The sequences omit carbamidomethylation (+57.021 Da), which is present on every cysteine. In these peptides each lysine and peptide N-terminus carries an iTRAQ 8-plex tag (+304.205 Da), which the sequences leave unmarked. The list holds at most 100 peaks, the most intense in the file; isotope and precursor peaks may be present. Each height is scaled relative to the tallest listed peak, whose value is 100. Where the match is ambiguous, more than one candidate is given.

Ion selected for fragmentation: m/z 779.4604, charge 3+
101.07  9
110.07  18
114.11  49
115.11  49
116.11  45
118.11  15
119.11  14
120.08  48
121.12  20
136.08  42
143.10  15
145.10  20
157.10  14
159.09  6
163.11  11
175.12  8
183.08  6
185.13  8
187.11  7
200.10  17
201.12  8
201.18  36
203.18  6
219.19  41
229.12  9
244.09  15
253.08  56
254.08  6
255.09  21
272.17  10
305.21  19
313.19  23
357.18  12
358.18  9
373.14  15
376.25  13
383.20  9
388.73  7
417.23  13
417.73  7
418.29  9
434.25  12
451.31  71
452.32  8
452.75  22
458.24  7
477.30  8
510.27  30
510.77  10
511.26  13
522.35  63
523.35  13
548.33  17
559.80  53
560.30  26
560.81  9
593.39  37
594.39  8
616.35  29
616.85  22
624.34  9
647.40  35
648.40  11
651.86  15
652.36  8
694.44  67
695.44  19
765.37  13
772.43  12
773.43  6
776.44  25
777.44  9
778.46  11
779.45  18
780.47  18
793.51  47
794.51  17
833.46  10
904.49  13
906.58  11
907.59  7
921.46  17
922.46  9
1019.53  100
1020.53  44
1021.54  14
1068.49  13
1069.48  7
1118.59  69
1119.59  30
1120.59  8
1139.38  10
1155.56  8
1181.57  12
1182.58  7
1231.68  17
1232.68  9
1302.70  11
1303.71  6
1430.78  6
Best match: ATAVEGADVIAQLVTAAK, probability 99%
Modified residues: only the fixed ones; Molecular formula: C89[13C]14H178N26[15N]2O32; Intensity explained: 55%; Backbone bonds with an ion: 17 of 17; Organism: Penaeus vannamei; Precursor neutral mass: 2335.359 Da
Labelled peaks:
101.07  imm(Q)
114.11  tag reporter
115.11  tag reporter
116.11  tag reporter
118.11  tag reporter
119.11  tag reporter
121.12  tag reporter
185.13  IA internal
200.10  AQ internal
201.12  VT internal
229.12  VE internal
244.09  GAD internal
313.19  IAQ internal
357.18  AVEG internal
373.14  EGAD internal
376.25  b_1
451.31  y_1
452.32  y_1 13C
477.30  b_2
522.35  y_2
523.35  y_2 13C
548.33  b_3
593.39  y_3
594.39  y_3 13C
647.40  b_4
648.40  b_4 13C
694.44  y_4
695.44  y_4 13C
776.44  b_5
777.44  b_5 13C
793.51  y_5
794.51  y_5 13C
833.46  b_6
904.49  b_7
906.58  y_6
1019.53  b_8
1020.53  b_8 13C
1118.59  b_9
1119.59  b_9 13C
1120.59  b_9 13C2
1231.68  b_10
1232.68  b_10 13C
1302.70  b_11
1303.71  b_11 13C
1430.78  b_12

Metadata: Material from Penaeus vannamei was analysed. Proteins were subjected to digestion with trypsin. Instrument for these spectra: Q Exactive HF.